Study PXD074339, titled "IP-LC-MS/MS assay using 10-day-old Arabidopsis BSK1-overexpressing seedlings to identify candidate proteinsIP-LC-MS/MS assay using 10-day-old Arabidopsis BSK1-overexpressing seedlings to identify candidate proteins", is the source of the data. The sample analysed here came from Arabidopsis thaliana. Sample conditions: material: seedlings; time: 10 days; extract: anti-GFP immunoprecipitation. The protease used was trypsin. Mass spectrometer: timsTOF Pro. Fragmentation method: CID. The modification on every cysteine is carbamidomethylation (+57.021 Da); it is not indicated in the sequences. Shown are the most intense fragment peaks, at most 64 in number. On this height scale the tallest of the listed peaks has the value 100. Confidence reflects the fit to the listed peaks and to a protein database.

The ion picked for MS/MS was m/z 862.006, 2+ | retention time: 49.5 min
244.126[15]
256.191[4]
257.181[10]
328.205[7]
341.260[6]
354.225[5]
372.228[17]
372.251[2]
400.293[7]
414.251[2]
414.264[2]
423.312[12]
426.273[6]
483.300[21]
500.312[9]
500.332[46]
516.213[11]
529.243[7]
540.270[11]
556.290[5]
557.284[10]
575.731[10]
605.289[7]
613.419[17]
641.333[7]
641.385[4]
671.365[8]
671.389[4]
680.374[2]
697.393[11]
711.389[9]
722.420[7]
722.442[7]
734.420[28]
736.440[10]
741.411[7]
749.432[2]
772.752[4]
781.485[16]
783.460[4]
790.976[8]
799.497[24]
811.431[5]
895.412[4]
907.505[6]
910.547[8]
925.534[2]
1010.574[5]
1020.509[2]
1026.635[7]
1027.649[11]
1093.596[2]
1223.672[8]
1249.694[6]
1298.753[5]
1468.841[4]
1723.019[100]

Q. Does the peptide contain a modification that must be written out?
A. Nope.

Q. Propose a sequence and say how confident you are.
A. AAILGGVDNIWIKPGAK
Assignment confidence: 0.99

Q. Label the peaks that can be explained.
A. 372.228 y4, 500.312 y5 +K, 613.419 y6 +I, 799.497 y7 +W, 1026.635 y9 +NI, 734.420 y14²⁺, 790.976 y15²⁺ +I, 426.273 b5, 483.300 b6 +G, 697.393 b8 +VD, 811.431 b9 +N, 1223.672 b12 +IWI, 907.505 b10-NH3, 529.243 internal-DNIW

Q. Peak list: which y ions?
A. y4, y5, y6, y7, y9, y14 and y15.

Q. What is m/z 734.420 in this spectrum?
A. Assignment for m/z 734.420: y14²⁺, i.e. the last 14 residues (LGGVDNIWIKPGAK), charge 2+.

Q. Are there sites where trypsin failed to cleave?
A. Zero.

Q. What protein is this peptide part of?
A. rRNA 2'-O-methyltransferase fibrillarin 1 (FIB1, Q9FEF8), residues 130 to 146; the same sequence is also encoded elsewhere (other genes: 4).